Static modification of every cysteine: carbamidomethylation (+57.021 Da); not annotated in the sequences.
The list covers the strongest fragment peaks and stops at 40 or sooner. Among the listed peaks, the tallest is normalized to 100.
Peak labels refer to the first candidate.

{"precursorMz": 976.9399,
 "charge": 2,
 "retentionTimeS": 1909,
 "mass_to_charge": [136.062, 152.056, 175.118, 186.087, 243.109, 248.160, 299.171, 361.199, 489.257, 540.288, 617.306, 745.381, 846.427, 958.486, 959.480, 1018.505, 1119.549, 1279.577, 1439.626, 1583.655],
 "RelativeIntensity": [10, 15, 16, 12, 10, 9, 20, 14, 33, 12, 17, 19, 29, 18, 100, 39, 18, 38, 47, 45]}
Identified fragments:
y_1 175.118
y_2 361.199
y_4 489.257
y_5 617.306
y_6 745.381
y_7 846.427
y_9 1018.505
y_10 1119.549
y_11 1279.577
y_12 1439.626
y_14 1583.655
b_3 299.171
internal AN 186.087
internal NAG 243.109
Proposed peptide: LANAGSCCTTATQQGAWR
How sure: 0.99
Precursor error: +1.2 ppm; Share of listed intensity explained: 68%; Backbone bonds with an ion: 12 of 17

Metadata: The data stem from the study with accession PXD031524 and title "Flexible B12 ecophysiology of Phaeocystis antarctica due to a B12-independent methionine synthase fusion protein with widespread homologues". Organism(s): Phaeocystis antarctica. enzyme=trypsin. Mass spectrometer: Q Exactive.